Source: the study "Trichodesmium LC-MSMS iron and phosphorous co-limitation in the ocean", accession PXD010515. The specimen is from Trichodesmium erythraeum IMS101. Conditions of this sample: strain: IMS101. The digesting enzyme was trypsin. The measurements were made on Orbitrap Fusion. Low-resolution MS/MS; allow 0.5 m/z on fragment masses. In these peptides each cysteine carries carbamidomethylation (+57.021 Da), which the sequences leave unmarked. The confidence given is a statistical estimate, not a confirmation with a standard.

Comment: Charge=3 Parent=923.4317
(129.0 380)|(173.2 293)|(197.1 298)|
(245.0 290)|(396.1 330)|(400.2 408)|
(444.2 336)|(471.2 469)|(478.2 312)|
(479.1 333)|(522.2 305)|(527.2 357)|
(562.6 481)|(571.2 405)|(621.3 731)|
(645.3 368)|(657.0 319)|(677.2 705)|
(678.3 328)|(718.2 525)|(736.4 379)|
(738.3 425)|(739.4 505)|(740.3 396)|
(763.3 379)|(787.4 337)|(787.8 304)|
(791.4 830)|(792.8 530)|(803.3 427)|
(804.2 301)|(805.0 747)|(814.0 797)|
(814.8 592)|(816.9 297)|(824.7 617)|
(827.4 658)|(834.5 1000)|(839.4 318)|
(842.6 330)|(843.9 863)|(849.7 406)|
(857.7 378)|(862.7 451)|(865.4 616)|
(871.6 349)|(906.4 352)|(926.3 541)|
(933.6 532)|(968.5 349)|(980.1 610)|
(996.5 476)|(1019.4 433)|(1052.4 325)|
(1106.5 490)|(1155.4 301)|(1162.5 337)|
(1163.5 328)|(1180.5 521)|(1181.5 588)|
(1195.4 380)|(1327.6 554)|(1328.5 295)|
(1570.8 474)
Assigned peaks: 173.2 (y3++), 621.3 (y5), 736.4 (y6), 816.9 (b9), 842.6 (y15++), 1162.5 (y22++), 1180.5 (y11), 1327.6 (y12)
Putative peptide: GGNDTLN(+0.98)SGPGNDKIFGQSGDDYLIGR
Probability: 0.40
Could also be: GGNDTLNSGPGN(+0.98)DKIFGQSGDDYLIGR (0.25); GGN(+0.98)DTLNSGPGNDKIFGQSGDDYLIGR (0.10)
Too few site-determining ions to place the modification firmly.
Observed mass: 2767.273 Da